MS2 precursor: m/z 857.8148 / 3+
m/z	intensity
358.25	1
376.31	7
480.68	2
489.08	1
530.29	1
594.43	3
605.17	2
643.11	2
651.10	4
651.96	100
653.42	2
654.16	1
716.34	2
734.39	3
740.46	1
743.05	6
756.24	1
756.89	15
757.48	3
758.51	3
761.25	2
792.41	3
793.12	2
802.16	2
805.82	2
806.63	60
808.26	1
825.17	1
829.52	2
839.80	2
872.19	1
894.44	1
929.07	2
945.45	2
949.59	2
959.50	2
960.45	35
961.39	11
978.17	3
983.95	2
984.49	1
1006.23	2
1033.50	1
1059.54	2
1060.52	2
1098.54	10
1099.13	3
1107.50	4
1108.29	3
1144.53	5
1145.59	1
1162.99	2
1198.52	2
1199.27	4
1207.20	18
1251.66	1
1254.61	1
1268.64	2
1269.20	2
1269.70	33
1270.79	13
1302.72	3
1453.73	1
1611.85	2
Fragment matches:
- 376.31: y1
- 734.39: y4
- 960.45: y6
- 1059.54: y7
- 1269.70: y9
- 978.17: y14^2
- 1107.50: y16^2
- 1302.72: b8
- 651.96: b8^2
- 756.89: b10^2
- 806.63: b11^2
- 983.95: b14^2
- 1098.54: b16^2
- 961.39: y6 isotope
- 1060.52: y7 isotope
- 1270.79: y9 isotope
Rank 1: [TMT6plex]-QMQVGGK[TMT6plex]DPLVPEENDK[TMT6plex] 99%
Modified residues: a TMT 6/10/11-plex tag on the N-terminus, a TMT 6/10/11-plex tag on K7 and a TMT 6/10/11-plex tag on K17
Chemical formula: C103[13C]12H190N25[15N]3O35S
Theoretical neutral mass: 2570.3983 Da
Bond coverage: 8 of 16
From protein: DNA-directed RNA polymerase subunit omega (rpoZ, P0A802)
Residues: 29-45
Species: Escherichia coli
Residues the ladder does not order: M2-Q3, V4-D8, P9-L10, P12-E13, N15-D16

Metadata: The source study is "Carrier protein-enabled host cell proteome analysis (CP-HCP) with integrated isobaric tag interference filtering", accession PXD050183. Sample origin: Escherichia coli. Recorded for this sample: strain: DH5-alpha; material: cell lysate digest; medium: LB broth. Protease for the digest: trypsin. The peptide ions were fragmented by CID; the mass spectrometer was Orbitrap Fusion. Low-resolution MS/MS; allow 0.5 m/z on fragment masses.